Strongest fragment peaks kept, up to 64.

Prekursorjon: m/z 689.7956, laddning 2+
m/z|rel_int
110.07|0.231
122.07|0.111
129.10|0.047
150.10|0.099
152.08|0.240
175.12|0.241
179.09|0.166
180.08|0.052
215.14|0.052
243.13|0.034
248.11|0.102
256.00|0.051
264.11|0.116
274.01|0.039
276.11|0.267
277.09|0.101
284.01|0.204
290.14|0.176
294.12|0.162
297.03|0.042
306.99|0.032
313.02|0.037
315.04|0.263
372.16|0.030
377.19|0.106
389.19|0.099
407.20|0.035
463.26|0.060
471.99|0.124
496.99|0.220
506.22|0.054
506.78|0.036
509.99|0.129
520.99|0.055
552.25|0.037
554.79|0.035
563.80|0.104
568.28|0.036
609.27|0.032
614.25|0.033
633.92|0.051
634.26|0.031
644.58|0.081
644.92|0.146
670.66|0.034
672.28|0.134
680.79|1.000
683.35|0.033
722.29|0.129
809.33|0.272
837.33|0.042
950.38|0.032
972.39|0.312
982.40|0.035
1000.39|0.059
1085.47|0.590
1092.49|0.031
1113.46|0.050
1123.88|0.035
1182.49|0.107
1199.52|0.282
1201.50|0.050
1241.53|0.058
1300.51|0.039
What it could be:
#1 [+42.0106]-HNLYSSESEDR (0.99)
Modifications: acetylation on the N-terminus
Chemical formula: C56H83N17O24
Theoretical neutral mass: 1377.5797 Da
Mass error: -2.2 ppm
Matched intensity: 57%
Protein match: Nicotinamide/nicotinic acid mononucleotide adenylyltransferase 1 (NMNAT1, Q9HAN9)
Location: 251-261
Taxon: Homo sapiens
Measured neutral mass: 1377.577 Da
Residues whose order the peaks leave open: S6-E7, S8-E9
Annotated peaks: 110.07 is imm H | 152.08 is a1 | 175.12 is y1 | 180.08 is b1 | 276.11 is b2-H2O | 277.09 is b2-NH3 | 290.14 is y2 | 294.12 is b2 | 389.19 is b3-H2O | 407.20 is b3 | 506.22 is y4 | 552.25 is b4-H2O | 680.79 is p-H2O 2+ | 722.29 is y6 | 809.33 is y7 | 972.39 is y8 | 1085.47 is y9 | 1182.49 is y10-NH3 | 1199.52 is y10

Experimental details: The origin of the sample is Homo sapiens. Digestion: trypsin. Peptides were fragmented with HCD.